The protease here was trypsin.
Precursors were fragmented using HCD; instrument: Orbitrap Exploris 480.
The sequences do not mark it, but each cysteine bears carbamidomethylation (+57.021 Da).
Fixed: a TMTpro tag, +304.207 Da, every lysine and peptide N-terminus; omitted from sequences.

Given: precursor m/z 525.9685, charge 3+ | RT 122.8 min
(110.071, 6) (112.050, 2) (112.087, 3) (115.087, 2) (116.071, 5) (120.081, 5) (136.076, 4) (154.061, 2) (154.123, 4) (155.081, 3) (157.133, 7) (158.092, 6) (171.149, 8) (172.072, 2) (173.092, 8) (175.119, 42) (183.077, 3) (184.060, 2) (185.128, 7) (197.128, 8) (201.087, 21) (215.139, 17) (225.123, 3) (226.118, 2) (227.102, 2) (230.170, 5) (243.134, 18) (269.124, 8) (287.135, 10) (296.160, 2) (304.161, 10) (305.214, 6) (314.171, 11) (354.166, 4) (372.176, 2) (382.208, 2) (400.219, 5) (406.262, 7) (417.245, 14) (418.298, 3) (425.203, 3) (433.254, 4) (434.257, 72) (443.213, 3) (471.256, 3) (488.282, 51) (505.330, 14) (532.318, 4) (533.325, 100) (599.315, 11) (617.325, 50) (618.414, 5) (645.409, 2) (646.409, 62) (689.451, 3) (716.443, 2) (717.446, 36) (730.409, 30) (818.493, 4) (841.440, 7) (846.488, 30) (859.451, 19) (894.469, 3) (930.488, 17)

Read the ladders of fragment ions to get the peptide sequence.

Given a precursor m/z of 525.9685 and a charge of 3+, the neutral mass equals 1574.884 Da.

The y ladder begins at 19.018 (water plus a proton) and is read from the C-terminus:
y1 175.119: +156.101 = R
y2 304.161: +129.042 = E
y3 417.245: +113.084 = L/I
y4 488.282: +71.037 = A
y5 617.325: +129.043 = E
y6 730.409: +113.084 = L/I
y7 859.451: +129.042 = E
y8 930.488: +71.037 = A
From the end of the y ladder to the whole peptide (MH+): 645.40 = a gap that this step does not resolve

b series, N-terminal residue first, counted from a proton (1.007):
b1 434.257: +433.250 = E with the terminal +304.21
b2 533.325: +99.068 = V
b3 646.409: +113.084 = L/I
b4 717.446: +71.037 = A
b5 846.488: +129.042 = E

Match: EVLAELEALER, calculated mass 1574.884 Da. The mass differences alone cannot distinguish L from I.

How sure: 0.99
Peak annotations:
imm R-NH3	112.087
internal LA-CO	157.133
y1-NH3	158.092
internal AE-CO	173.092
y1	175.119
internal AE-H2O	183.077
internal LA	185.128
internal AE	201.087
internal EL-CO	215.139
internal EL-H2O	225.123
internal EL	243.134
y2-NH3	287.135
internal LAE-H2O	296.160
y2	304.161
tag ion	305.214
internal LAE	314.171
internal ELE-H2O	354.166
internal ELE	372.176
y3-NH3	400.219
a1	406.262
y3	417.245
b1	434.257
internal AELE	443.213
y4-NH3	471.256
y4	488.282
a2	505.330
b2	533.325
y5-H2O	599.315
y5	617.325
a3	618.414
b3	646.409
a4	689.451
b4	717.446
y6	730.409
a5	818.493
y7-H2O	841.440
b5	846.488
y7	859.451
y8	930.488